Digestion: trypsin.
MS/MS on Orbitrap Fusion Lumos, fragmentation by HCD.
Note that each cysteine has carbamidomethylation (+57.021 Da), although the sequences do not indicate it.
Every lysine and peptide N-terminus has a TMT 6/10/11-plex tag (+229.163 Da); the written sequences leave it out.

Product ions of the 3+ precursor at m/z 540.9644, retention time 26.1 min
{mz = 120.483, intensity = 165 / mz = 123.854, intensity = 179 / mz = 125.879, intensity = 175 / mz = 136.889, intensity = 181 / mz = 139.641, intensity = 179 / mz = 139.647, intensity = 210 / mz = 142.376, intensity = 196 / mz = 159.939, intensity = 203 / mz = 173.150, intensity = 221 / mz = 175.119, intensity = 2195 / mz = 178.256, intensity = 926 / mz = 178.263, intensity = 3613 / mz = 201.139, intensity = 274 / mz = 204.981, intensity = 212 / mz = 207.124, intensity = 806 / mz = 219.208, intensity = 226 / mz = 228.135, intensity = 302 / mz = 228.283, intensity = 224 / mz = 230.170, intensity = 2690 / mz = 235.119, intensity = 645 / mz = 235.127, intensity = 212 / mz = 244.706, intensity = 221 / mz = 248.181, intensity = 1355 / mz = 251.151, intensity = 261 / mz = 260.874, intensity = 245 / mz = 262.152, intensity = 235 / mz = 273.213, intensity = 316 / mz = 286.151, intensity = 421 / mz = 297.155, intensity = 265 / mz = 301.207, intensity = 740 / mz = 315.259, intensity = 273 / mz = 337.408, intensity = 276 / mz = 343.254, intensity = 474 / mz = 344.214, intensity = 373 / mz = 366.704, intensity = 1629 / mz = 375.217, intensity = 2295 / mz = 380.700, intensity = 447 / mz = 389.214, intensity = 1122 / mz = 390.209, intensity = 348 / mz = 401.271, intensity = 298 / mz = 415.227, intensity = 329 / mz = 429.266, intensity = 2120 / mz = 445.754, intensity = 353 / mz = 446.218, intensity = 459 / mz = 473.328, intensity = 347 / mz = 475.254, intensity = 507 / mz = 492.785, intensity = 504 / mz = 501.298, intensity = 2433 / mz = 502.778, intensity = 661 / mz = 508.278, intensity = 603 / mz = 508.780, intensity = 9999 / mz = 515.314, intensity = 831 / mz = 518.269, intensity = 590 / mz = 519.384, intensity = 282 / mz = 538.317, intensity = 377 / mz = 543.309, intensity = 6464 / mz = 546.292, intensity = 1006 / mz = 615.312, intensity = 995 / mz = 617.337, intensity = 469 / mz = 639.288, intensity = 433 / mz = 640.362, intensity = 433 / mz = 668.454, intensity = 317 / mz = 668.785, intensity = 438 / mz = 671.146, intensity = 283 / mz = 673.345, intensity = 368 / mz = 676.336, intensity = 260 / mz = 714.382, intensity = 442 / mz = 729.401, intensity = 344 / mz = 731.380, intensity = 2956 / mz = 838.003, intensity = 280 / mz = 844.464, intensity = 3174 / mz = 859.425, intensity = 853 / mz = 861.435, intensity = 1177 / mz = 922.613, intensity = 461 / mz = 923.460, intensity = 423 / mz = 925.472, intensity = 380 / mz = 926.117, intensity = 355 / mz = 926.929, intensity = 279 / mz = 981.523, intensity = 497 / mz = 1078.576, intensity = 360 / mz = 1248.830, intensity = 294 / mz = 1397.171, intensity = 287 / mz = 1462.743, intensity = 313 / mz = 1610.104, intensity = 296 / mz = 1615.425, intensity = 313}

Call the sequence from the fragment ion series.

The 3+ precursor ion, m/z 540.9644, has neutral mass 1619.871 Da.

y ions in order from the C-terminus, measured from water plus a proton (19.018):
y1 175.119: +156.101 = R
y3 390.209: +215.090 = a gap (could be N + T, or Q + S, in either order)
y4 518.269: +128.060 = Q
y5 617.337: +99.068 = V
y6 731.380: +114.043 = N
y7 844.464: +113.084 = L/I
y8 981.523: +137.059 = H
y9 1078.576: +97.053 = P
Subtracting the last y ion from MH+: 542.30 = a gap (residues unknown)

Reading the b ions from the N-terminus, with a proton (1.007) as the start:
b1 301.207: +300.200 = A with the terminal +229.16
b2 429.266: +128.059 = Q
b3 543.309: +114.043 = N
b4 640.362: +97.053 = P

These singly charged ions give only part of the sequence: AQNPHLNVQ(215.090 Da)R. L = Leu or Ile.

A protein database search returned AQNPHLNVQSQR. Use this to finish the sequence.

215.090: SQ, 215.091 by calculation
Peptide mass: 1619.869 Da (calculated).

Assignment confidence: 0.99
Peaks accounted for:
m/z 175.119: y1
m/z 230.170: tag ion
m/z 273.213: a1
m/z 286.151: y2-NH3
m/z 301.207: b1
m/z 380.700: b5-NH3^2+
m/z 389.214: b5^2+
m/z 390.209: y3
m/z 401.271: a2
m/z 429.266: b2
m/z 445.754: b6^2+
m/z 502.778: b7^2+
m/z 515.314: a3
m/z 518.269: y4
m/z 543.309: b3
m/z 617.337: y5
m/z 640.362: b4
m/z 731.380: y6
m/z 844.464: y7
m/z 981.523: y8
m/z 1078.576: y9